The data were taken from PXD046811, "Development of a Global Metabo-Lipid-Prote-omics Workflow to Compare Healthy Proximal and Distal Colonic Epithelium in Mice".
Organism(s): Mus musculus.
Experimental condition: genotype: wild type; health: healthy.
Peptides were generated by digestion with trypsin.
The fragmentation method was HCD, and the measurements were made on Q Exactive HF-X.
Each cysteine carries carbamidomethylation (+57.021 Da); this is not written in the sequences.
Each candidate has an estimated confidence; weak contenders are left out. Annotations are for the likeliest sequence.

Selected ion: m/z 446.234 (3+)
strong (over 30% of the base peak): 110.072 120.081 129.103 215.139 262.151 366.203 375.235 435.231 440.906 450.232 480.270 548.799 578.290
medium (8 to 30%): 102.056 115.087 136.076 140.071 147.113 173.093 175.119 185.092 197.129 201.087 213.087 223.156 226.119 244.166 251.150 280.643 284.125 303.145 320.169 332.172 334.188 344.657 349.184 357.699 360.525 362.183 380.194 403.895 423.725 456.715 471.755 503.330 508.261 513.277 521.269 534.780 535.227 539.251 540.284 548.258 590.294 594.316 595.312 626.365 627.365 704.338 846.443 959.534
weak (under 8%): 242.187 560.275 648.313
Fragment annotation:
imm(F): 120.081
y1: 175.119
b2: 242.187
y2: 262.151
y6-H2O²⁺: 280.643
int. PN[Deamidated]A: 284.125
y3: 349.184
b9-H2O²⁺: 435.231
y4: 450.232
y5: 521.269
y11-H2O²⁺: 539.251
y11²⁺: 548.258
y6-H2O: 560.275
y6: 578.290
b6-NH3: 595.312
Shortlist:
* LKPN[Deamidated]ASFGATSSR, probability 95%
Chemical formula: C57H93N17O20; Backbone bonds with an ion: 7 of 12; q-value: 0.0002